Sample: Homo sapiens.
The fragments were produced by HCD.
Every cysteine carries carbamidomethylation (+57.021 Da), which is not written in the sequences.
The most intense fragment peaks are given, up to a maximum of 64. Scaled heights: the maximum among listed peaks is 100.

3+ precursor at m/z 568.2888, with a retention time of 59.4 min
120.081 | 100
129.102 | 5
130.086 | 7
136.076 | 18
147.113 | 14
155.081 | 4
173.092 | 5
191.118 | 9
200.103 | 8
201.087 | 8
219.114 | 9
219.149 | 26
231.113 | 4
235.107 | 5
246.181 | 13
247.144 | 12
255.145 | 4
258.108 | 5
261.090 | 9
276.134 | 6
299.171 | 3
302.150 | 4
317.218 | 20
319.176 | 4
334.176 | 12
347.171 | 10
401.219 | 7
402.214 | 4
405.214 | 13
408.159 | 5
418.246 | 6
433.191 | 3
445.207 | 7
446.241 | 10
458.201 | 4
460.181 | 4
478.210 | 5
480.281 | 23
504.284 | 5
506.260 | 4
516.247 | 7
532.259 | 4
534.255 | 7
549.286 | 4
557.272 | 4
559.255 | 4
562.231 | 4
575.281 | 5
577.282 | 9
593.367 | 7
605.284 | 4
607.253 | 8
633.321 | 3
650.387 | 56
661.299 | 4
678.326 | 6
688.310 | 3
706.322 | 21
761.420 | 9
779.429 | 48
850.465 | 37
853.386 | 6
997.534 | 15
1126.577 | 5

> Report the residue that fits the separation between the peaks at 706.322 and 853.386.
They sit 147.064 apart, and that matches phenylalanine (F) (residue mass 147.068).

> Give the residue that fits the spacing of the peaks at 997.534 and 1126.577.
The step is 129.043; glutamate (E) has residue mass 129.043 and matches it.

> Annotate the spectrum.
Imm-F: 120.081
y6: 650.387
y7: 779.429
y8: 850.465
a2: 219.149
y4: 480.281
b7: 706.322
y3: 317.218
Imm-Y: 136.076
y9: 997.534
y1: 147.113
int. GLYA: 405.214
y2: 246.181
int. GLY: 334.176
b2: 247.144
b5: 446.241
int. FAGA: 347.171
y7-H2O: 761.420
b6: 577.282
int. ME: 261.090
int. FA-CO: 191.118
int. FA: 219.114
int. AGA: 200.103
int. AE: 201.087
y5: 593.367
y1-NH3: 130.086
a5: 418.246
b8: 853.386
int. FAG: 276.134
a7: 678.326
int. YA: 235.107
y10: 1126.577
int. AEG: 258.108
int. AE-CO: 173.092
y1-H2O: 129.102
int. MEF: 408.159
a6: 549.286
b7-H2O: 688.310

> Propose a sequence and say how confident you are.
VFAGAMEFAEGLYAVK
How sure: 99%

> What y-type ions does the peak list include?
y1, y2, y3, y4, y5, y6, y7, y8, y9 and y10.

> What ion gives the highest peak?
Ion: Imm-F. m/z: 120.081. Corresponds to the immonium ion of phenylalanine.